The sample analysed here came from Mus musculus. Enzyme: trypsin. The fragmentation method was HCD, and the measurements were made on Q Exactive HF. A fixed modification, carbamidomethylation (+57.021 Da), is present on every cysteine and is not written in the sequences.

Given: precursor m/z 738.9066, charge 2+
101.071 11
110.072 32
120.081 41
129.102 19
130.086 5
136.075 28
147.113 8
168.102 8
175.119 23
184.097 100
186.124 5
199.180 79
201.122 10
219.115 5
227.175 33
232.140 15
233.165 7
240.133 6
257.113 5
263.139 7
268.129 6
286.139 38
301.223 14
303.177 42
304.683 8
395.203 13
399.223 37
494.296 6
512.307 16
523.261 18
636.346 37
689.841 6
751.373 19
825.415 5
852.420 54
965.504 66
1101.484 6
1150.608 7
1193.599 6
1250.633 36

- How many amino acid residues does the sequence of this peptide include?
  Its length is 12 residues.

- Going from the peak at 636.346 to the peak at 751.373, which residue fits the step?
  The gap is 115.027, which matches aspartate (D), residue mass 115.027.

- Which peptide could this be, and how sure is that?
  ILGK[+100.0160]LTDIQYGR (prob. 99%)

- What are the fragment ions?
  y1 = 175.119, y2 = 232.140, y3 = 395.203, y4 = 523.261, y5 = 636.346, y6 = 751.373, y7 = 852.420, y8 = 965.504, y10 = 1250.633, b2 = 227.175, b4 = 512.307, b4-H2O = 494.296, a2 = 199.180, internal GK[+100.0160] = 286.139, internal LGK[+100.0160] = 399.223, immonium Q = 101.071, immonium Y = 136.075